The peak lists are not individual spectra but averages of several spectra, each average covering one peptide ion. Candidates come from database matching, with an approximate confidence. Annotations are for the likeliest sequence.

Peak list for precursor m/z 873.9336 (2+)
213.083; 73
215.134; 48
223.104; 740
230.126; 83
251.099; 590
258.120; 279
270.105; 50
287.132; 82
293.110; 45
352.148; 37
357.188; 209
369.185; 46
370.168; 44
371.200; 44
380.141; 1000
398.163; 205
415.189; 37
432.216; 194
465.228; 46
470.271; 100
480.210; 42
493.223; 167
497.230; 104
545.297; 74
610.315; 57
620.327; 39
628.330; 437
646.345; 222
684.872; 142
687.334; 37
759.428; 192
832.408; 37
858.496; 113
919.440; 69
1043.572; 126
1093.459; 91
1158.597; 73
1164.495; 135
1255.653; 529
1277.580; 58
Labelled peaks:
* 1093.459 = y(9)
* 1164.495 = y(10)
* 1277.580 = y(11)
* 258.120 = b(2)
* 357.188 = b(3)
* 470.271 = b(4)
* 230.126 = a(2)
Peptide candidates:
* WAVLIAGSNGYYNYR - 0.90
Modified residues: none; Formula: C82H115N21O22

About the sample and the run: Sample organism: Zea mays. The spectra were recorded with CID fragmentation.